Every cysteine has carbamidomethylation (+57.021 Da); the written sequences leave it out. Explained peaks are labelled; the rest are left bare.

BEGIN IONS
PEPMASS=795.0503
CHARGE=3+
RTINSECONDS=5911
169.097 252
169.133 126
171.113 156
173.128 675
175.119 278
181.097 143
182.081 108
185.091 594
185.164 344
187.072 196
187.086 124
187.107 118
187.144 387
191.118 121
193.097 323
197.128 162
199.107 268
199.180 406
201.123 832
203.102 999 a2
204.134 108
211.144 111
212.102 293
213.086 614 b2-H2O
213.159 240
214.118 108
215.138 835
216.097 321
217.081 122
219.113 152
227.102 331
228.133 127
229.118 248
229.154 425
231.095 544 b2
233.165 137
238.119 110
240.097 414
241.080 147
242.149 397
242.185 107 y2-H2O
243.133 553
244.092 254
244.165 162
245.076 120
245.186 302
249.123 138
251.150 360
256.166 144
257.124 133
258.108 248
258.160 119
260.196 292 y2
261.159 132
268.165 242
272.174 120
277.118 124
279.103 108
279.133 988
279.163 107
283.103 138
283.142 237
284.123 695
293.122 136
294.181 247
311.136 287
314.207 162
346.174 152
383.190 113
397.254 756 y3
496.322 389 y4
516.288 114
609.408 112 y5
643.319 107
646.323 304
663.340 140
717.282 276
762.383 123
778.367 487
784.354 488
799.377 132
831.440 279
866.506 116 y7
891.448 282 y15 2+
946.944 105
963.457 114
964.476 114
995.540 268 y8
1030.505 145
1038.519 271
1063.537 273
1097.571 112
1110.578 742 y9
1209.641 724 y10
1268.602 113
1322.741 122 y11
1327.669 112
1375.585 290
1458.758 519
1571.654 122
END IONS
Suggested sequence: TEQQDDGTWIVDEEQIVHLK
Probability correct: 0.99
Modifications: none; Theoretical neutral mass: 2382.1339 Da; Explained intensity: 22%; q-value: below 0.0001; Protein: Dihydropyrimidine dehydrogenase [NADP(+)] (dpyd, Q6NYG8); Residues the ladder does not order: T1-E2, Q3-D5, D6-W9, E14-Q15, L19-K20

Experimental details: The sample comes from Danio rerio. The proteins were cleaved with trypsin. These spectra were measured on Q Exactive.